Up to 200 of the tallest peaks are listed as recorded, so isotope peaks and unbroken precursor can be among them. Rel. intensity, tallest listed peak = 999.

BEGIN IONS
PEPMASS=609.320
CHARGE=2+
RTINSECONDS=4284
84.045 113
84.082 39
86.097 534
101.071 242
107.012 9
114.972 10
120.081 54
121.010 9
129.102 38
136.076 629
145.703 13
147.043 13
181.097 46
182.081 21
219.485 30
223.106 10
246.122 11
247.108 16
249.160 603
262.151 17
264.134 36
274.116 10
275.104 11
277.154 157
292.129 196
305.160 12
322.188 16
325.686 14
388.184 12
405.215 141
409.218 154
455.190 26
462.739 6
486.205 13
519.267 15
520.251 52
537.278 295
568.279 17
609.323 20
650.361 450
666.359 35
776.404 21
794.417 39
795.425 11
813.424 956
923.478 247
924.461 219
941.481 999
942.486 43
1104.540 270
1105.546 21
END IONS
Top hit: IYQYIQSRF, 99%
Mods: none; Chemical formula: C58H84N14O15; Explained intensity: 94%; Bonds covered: 7 of 8
Fragment ions:
y7 941.481
y6 813.424
immonium Y 136.076
a2 249.160
immonium L/I 86.097
y5 650.361
y4 537.278
y8 1104.540
y7-H2O 923.478
immonium Q 101.071
y7-NH3 924.461
internal YQ 292.129
b2 277.154
y3 409.218
b3 405.215
immonium Q-NH3 84.045
immonium F 120.081
y4-NH3 520.251
y7 isotope 942.486
internal YQ-CO 264.134
internal YQY 455.190
y8 isotope 1105.546
b4 568.279
y2 322.188
y4-H2O 519.267
y5++ 325.686
b3-NH3 388.184
y2-NH3 305.160
y7-NH3++ 462.739

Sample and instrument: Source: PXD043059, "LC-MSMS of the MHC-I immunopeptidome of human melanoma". The specimen is from Homo sapiens. The sample: extract: MHC class I immunoprecipitated peptides. Peptides analyzed as is, no protease digest. Spectra were acquired on orbitrap.